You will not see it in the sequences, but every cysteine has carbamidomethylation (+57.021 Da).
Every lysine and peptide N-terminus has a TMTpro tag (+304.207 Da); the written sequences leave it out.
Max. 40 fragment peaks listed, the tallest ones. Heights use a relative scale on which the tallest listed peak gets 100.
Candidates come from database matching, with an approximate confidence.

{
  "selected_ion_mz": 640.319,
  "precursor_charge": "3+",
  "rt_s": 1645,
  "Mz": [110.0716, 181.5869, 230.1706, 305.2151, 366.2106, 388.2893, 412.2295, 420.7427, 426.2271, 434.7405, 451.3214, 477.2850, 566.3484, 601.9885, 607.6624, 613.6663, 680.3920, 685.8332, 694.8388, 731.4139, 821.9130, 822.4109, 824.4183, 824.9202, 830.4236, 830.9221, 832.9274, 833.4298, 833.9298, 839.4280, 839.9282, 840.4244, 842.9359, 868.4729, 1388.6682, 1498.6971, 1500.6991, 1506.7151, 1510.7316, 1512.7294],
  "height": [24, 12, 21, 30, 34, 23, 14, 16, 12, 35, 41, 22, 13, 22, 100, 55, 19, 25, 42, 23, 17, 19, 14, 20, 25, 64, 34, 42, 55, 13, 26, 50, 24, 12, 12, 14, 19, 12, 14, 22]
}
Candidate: S(ph)RNSHICNDK
Probability: 55%
Also possible: SRNS(ph)HICNDK (45%)
The fragments leave the site open.
Source protein: tRNA (guanine(26)-N(2))-dimethyltransferase (PF3D7_1319300, Q8IEC3)
Protein positions: 26-35
Organism: Plasmodium falciparum
Observed mass: 1917.935 Da
Labelled peaks, assuming the first: 110.0716 -> imm(H) | 305.2151 -> whole tag | 366.2106 -> b4-H3PO4++ | 434.7405 -> b5-H3PO4++ | 451.3214 -> y1 | 566.3484 -> y2 | 607.6624 -> precursor-H3PO4+++ | 680.3920 -> y3 | 685.8332 -> b9-H3PO4++ | 731.4139 -> b4-H3PO4 | 822.4109 -> y4-H2O | 840.4244 -> y4 | 868.4729 -> b5-H3PO4

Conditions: Material from Plasmodium falciparum 3D7 was analysed. The study examines how stimulation loop phosphorylation (T695) and cGMP binding regulate the Plasmodium falciparum cGMP-dependent protein kinase PKG during egress. Schizonts from a PKG-GFP control line and rapamycin-treated T695A and T695E mutant lines were synchronised with compound 2, released for 15 minutes, and profiled by TMTpro 18-plex phosphoproteomics. All conditions are mixed in each run. The sample: strain: 3D7; material: schizonts; treatment: compound 2 for 2 h then washout for 15 min; extract: phosphopeptides (SMOAC TiO2 and Fe-NTA), high pH reversed-phase fraction; tmt mix: PKG-GFP control, pkg T695A and pkg T695E lines (rapamycin treated), 3 biological x 2 technical replicates; fraction: 4. The proteins had been digested by trypsin. Instrument and fragmentation method: Orbitrap Eclipse, HCD.